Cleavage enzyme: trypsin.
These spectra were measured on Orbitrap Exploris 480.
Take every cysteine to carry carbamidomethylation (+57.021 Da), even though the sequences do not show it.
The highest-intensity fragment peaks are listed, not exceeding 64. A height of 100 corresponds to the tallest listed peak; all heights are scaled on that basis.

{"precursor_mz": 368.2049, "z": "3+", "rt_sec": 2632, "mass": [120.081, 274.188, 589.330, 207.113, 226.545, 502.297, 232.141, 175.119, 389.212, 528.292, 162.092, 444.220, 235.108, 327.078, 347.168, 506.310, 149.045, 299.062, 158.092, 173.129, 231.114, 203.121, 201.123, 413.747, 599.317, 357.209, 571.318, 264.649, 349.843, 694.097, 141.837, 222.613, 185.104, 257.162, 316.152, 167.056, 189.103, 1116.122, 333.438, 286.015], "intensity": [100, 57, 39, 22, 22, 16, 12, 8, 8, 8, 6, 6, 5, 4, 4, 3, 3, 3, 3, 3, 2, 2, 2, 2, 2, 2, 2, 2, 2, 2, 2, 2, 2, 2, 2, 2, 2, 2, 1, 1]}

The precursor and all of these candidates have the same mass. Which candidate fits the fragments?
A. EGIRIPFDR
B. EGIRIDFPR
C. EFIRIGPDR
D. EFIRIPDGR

Candidate D: EFIRIPDGR.

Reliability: 99%
Assigned peaks: 120.081 -> imm F; 158.092 -> y1-17; 175.119 -> y1; 222.613 -> y4(2+); 232.141 -> y2; 264.649 -> b4-18(2+); 347.168 -> y3; 357.209 -> y6(2+); 413.747 -> y7(2+); 444.220 -> y4; 528.292 -> b4-18